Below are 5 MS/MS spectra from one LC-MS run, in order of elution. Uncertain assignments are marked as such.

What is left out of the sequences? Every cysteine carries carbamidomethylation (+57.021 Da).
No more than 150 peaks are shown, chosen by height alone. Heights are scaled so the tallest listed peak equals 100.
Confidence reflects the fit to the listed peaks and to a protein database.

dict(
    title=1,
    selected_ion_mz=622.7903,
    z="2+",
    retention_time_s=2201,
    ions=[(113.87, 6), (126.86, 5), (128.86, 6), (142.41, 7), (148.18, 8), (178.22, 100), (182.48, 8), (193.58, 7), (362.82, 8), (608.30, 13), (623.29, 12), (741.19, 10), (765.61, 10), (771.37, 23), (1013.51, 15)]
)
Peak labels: y5 = 608.30 | y6 +Y = 771.37 | y7 +K[GG] = 1013.51
ID: ACK[GG]YFEQGK (high, 90%)
Intensity explained: 21%
Protein's organism: Homo sapiens
Order not shown by the fragments: A1-C2, F5-K9

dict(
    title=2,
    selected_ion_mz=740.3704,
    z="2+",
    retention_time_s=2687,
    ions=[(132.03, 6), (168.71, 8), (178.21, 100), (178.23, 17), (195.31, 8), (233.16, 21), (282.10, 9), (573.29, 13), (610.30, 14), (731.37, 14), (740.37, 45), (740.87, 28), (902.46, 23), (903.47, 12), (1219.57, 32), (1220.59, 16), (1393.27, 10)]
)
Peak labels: y5 = 573.29 | y7 +SK[GG] = 902.46 | y10 +DTT = 1219.57 | y10(2+) = 610.30 | a2 = 233.16 | parent-H2O(2+) = 731.37 | parent(2+) = 740.37 | parent(2+) isotope = 740.87 | y7 isotope = 903.47
ID: FIDTTSK[GG]FGHGR (high, 90%)
Intensity explained: 54%
Order not shown by the fragments: F1-I2, D3-T5, S6-K7, F8-R12

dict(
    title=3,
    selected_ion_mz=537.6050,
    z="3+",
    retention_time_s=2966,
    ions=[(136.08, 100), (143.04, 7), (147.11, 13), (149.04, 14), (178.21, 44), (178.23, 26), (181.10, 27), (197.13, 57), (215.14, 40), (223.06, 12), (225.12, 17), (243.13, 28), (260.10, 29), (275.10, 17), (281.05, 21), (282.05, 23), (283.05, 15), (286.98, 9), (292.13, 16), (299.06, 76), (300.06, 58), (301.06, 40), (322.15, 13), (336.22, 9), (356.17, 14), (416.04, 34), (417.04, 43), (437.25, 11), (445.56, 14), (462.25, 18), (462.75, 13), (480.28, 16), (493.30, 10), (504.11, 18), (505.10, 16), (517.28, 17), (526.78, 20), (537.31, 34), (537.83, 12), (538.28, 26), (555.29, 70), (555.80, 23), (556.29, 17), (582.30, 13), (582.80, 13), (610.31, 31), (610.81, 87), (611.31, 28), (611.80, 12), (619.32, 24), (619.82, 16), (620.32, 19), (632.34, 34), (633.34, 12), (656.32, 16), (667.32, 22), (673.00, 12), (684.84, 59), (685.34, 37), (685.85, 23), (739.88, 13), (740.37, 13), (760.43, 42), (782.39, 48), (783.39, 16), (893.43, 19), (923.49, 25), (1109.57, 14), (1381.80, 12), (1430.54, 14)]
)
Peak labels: y1 +K = 147.11 | y4 +DQK[GG] = 632.34 | y5 +K = 760.43 | y6 +Y = 923.49 | y6(2+) = 462.25 | y7 +W = 1109.57 | y7(2+) = 555.29 | y8(2+) +Q = 619.32 | y9(2+) +M = 684.84 | b2 +EL = 243.13 | y8-H2O(2+) = 610.31 | y8-NH3(2+) = 610.81 | b2-H2O = 225.12 | b3-H2O = 356.17 | a2 = 215.14 | internal MQ = 260.10 | imm. Y = 136.08 | y6(2+) isotope = 462.75 | y7(2+) isotope = 555.80 | y8-NH3(2+) isotope = 611.31 | y8(2+) isotope = 619.82 | y8(2+) 2nd isotope = 620.32 | y4 isotope = 633.34 | y9(2+) isotope = 685.34 | y9(2+) 2nd isotope = 685.85
ID: ELMQWYKDQK[GG]K (moderate, 75%); alternatively ELMQWYKDQKK[GG] (very low, 20%)
Localization is not certain.
Protein's organism: Homo sapiens

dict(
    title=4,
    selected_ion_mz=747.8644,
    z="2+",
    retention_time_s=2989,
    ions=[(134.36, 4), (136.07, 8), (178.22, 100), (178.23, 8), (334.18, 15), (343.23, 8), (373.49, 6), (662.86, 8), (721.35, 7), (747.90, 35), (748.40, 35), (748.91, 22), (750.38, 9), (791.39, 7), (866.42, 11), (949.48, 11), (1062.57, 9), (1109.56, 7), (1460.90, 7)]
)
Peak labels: y3 +PVK = 343.23 | y8 = 866.42 | imm. Y = 136.07
ID: EWAK[GG]STGYDPVK (low, 60%)

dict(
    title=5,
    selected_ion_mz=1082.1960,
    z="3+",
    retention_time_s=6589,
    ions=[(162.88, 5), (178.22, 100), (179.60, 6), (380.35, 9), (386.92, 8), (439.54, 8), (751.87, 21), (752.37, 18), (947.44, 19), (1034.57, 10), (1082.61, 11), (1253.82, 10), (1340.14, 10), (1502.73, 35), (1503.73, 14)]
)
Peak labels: y12 = 1502.73 | y12(2+) = 751.87 | y15(2+) +PFM[Oxidation] = 947.44 | y12(2+) isotope = 752.37 | y12 isotope = 1503.73
ID: SVVQQYLDVVGYPFM[Oxidation]PPYWGLGFHLCR (low, 60%)

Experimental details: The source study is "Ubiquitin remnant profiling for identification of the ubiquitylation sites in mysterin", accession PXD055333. The sample was prepared from Homo sapiens. Recorded for this sample: strain: HEK293T; material: cells; genotype: mysterin RING finger mutant (H4014N) overexpression; extract: K-ε-GG ubiquitin remnant peptide enrichment. Digestion enzyme: trypsin. The instrument in this experiment was Orbitrap Fusion Lumos; ions were fragmented by HCD.